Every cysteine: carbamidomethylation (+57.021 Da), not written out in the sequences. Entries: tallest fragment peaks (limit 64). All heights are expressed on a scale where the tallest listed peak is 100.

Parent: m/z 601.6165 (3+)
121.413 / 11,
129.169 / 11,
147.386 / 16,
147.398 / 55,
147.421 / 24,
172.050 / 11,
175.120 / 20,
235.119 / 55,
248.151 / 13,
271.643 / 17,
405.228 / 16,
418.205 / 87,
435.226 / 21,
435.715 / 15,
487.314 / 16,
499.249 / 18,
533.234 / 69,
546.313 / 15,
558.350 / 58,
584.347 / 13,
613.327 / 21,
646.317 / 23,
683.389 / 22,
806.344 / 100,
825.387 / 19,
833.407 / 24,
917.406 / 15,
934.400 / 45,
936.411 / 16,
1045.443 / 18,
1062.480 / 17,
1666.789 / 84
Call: HPGLHAQQQCLDAGDR, 0.99
Mass error: -0.1 ppm; Intensity explained: 57%; Cleavages seen: 12 of 15; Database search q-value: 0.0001; Protein's organism: Trichoplusia ni; Neutral mass: 1801.828 Da
Assigned peaks: y7 806.344, y4 418.205, y5 533.234, b2 235.119, y8 934.400, y15 2+ 833.407, y6 646.317, b6 613.327, b8 2+ 435.226, y1 175.120, b9 2+ 499.249, y9-NH3 1045.443, y9 1062.480, b5 2+ 271.643, b4 405.228

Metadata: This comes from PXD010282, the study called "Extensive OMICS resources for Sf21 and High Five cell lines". The study covers Spodoptera frugiperda and Trichoplusia ni. Experimental condition: strain: High Five; material: cells; extract: tryptic peptides, high pH reversed-phase prefractionated; method: MaxQuant Andromeda peak list, HCD FTMS. Peptides were generated by digestion with trypsin. These are deconvoluted peaks, so an ion of higher charge, the precursor included, can appear at its 1+ m/z.